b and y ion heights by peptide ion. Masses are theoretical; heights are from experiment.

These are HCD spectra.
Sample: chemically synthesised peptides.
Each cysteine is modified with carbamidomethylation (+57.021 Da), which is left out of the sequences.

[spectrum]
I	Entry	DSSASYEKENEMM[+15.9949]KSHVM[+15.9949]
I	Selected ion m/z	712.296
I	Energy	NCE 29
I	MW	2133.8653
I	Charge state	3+
m/z,rel_int,Annotation
166.053,22,y1
203.066,30,b2
265.122,15,y2
290.098,11,b3
361.135,9,b4
382.675,3,y6²⁺
402.181,3,y3
489.213,7,y4
512.717,4,y8²⁺
556.231,2,b10²⁺
569.738,8,y9²⁺
617.308,8,y5
620.752,6,b11²⁺
634.259,4,y10²⁺
698.307,21,y11²⁺
740.273,3,b7
762.828,21,y12²⁺
764.343,10,y6
844.360,45,y13²⁺
887.876,100,y14²⁺
895.383,8,y7
923.394,46,y15²⁺
935.883,11,b16²⁺
966.910,45,y16²⁺
985.417,11,b17²⁺
997.411,3,b9
1138.469,2,y9
1240.496,3,b11

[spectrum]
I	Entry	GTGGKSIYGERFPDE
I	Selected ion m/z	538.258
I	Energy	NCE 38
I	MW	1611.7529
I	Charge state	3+
m/z,rel_int,Annotation
148.060,51,y1
159.076,39,b2
216.098,1,b3
263.087,10,y2
273.119,4,b4
360.140,36,y3
401.214,15,b5
488.246,18,b6
507.209,10,y4
553.783,23,b11²⁺
601.330,28,b7
627.317,5,b12²⁺
663.310,19,y5
670.828,2,y11²⁺
727.849,3,y13²⁺
733.357,5,b14²⁺
764.394,2,b8
792.352,13,y6
821.415,1,b9
849.374,100,y7
1012.437,50,y8
1125.521,13,y9
1212.553,21,y10

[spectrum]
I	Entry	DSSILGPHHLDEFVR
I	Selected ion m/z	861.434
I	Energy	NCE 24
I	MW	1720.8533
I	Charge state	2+
m/z,rel_int,Annotation
175.119,21,y1
290.098,13,b3
403.182,19,b4
421.256,9,y3
516.266,8,b5
550.298,37,y4
575.294,22,y9²⁺
603.804,71,y10²⁺
660.346,51,y11²⁺
665.325,11,y5
716.888,16,y12²⁺
760.404,20,y13²⁺
778.409,13,y6
803.920,100,y14²⁺
807.400,24,b8
915.468,36,y7
944.458,17,b9
1057.542,8,b10
1149.580,23,y9
1172.569,35,b11
1206.601,63,y10
1301.612,8,b12
1319.686,14,y11
1547.749,13,b14

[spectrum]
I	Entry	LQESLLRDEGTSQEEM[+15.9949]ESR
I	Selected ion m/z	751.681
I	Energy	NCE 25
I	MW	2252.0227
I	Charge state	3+
m/z,rel_int,Annotation
175.119,5,y1
242.150,55,b2
262.151,5,y2
371.193,11,b3
391.194,2,y3
462.690,3,y7²⁺
506.206,7,y8²⁺
538.229,7,y4
571.296,2,b10²⁺
571.309,2,b5
621.820,4,b11²⁺
665.336,4,b12²⁺
667.272,11,y5
729.365,3,b13²⁺
785.326,8,y13²⁺
793.886,6,b14²⁺
796.314,16,y6
841.868,9,y14²⁺
898.410,7,y15²⁺
924.373,6,y7
941.926,28,y16²⁺
996.447,7,b17²⁺
1006.447,100,y17²⁺
1011.405,7,y8
1070.477,9,y18²⁺
1084.563,3,b9

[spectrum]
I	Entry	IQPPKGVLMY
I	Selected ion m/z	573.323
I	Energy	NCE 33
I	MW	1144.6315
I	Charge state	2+
m/z,rel_int,Annotation
182.081,12,y1
242.150,26,b2
313.122,5,y2
404.225,1,y7²⁺
452.752,13,y8²⁺
710.391,4,y6
720.440,1,b7
807.443,9,y7
833.524,2,b8
904.496,100,y8
964.565,1,b9

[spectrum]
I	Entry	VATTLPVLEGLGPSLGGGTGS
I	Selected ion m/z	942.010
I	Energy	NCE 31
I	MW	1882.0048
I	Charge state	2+
m/z,rel_int,Annotation
106.050,4,y1
163.071,13,y2
171.113,14,b2
264.119,31,y3
272.160,12,b3
321.140,13,y4
373.208,8,b4
378.162,17,y5
435.183,79,y6
486.292,36,b5
548.267,38,y7
732.352,94,y9
789.374,100,y10
902.458,18,y11
959.479,34,y12
981.562,8,b10
1088.522,8,y13
1151.667,14,b12
1397.727,15,y16

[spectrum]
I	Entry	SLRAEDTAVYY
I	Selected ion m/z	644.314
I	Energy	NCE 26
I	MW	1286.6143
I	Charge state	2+
m/z,rel_int,Annotation
182.081,15,y1
201.123,1,b2
345.145,48,y2
422.712,8,b8²⁺
444.213,1,y3
472.246,6,b9²⁺
553.777,2,b10²⁺
557.304,1,b5
616.298,1,y5
672.331,3,b6
773.379,2,b7
844.416,30,b8
943.484,100,b9
1106.548,15,b10

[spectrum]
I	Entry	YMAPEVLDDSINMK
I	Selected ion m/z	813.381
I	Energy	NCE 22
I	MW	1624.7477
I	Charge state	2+
m/z,rel_int,Annotation
147.113,2,y1
295.111,34,b2
366.148,27,b3
392.196,3,y3
592.312,3,y5
630.811,100,y11²⁺
666.329,58,y12²⁺
691.312,7,b6
707.339,4,y6
731.849,1,y13²⁺
804.396,8,b7
822.366,10,y7
919.423,1,b8
935.450,18,y8
1034.519,8,y9
1163.561,4,y10
1260.614,54,y11
1331.651,21,y12
1462.692,2,y13

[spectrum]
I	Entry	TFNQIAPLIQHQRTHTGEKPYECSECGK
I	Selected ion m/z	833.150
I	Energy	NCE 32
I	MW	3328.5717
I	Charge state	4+
m/z,rel_int,Annotation
147.113,12,y1
204.134,11,y2
249.123,40,b2
363.166,16,b3
364.165,31,y3
491.225,32,b4
493.208,6,y4
565.218,8,y9²⁺
580.240,8,y5
604.309,10,b5
740.270,13,y6
772.821,5,y13²⁺
815.706,9,y20³⁺
869.313,10,y7
885.752,100,y22³⁺
909.431,97,y23³⁺
947.125,19,y24³⁺
1027.826,7,y26³⁺
1032.376,8,y8
1102.484,9,y18²⁺
1129.429,42,y9
1166.513,17,y19²⁺
1223.055,8,y20²⁺
1328.124,21,y22²⁺
1363.642,17,y23²⁺

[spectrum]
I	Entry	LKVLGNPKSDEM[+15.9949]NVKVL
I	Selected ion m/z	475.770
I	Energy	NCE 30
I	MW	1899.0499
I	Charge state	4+
m/z,rel_int,Annotation
132.102,100,y1
231.170,24,y2
242.186,65,b2
313.199,3,b9³⁺
313.205,3,b6²⁺
341.255,31,b3
359.265,67,y3
360.210,6,y6²⁺
443.567,9,b12³⁺
454.339,14,b4
458.334,23,y4
469.295,3,b9²⁺
481.582,3,b13³⁺
511.360,10,b5
526.809,38,b10²⁺
553.631,4,y15³⁺
572.377,27,y5
590.326,18,b16³⁺
591.330,68,b11²⁺
596.329,6,y16³⁺
625.403,11,b6
638.334,4,y11²⁺
664.848,19,b12²⁺
721.869,20,b13²⁺
723.867,8,y13²⁺
771.403,17,b14²⁺

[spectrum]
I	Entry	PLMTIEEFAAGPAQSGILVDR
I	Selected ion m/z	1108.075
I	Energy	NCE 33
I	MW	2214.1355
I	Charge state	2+
m/z,rel_int,Annotation
175.119,28,y1
211.144,60,b2
290.146,12,y2
342.185,32,b3
389.214,8,y3
443.232,37,b4
502.298,13,y4
556.316,12,b5
672.404,9,y6
685.359,16,b6
759.436,13,y7
814.401,15,b7
887.495,5,y8
961.470,11,b8
1032.507,7,b9
1055.584,47,y10
1103.544,5,b10
1112.606,100,y11
1183.643,73,y12
1254.680,62,y13
1401.749,35,y14
1530.791,27,y15
1659.834,34,y16
1772.918,11,y17
1873.965,8,y18

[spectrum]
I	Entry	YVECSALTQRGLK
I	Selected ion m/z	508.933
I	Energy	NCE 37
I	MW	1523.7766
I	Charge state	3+
m/z,rel_int,Annotation
147.113,41,y1
260.197,5,y2
263.139,23,b2
317.218,9,y3
351.716,5,y6²⁺
408.259,7,y7²⁺
443.777,6,y8²⁺
487.293,19,y9²⁺
567.308,37,y10²⁺
601.378,19,y5
631.830,31,y11²⁺
702.426,100,y6
815.510,61,y7
886.547,44,y8
973.579,69,y9
1133.609,16,y10

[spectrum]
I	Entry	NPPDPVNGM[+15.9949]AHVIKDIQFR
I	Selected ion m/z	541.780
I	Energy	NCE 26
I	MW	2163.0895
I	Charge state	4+
m/z,rel_int,Annotation
175.119,6,y1
212.103,18,b2
450.246,5,y3
477.591,4,y12³⁺
580.979,71,y15³⁺
619.321,16,y16³⁺
651.672,100,y17³⁺
678.357,6,y5
715.882,13,y12²⁺
772.904,22,y13²⁺
870.964,26,y15²⁺
928.478,7,y16²⁺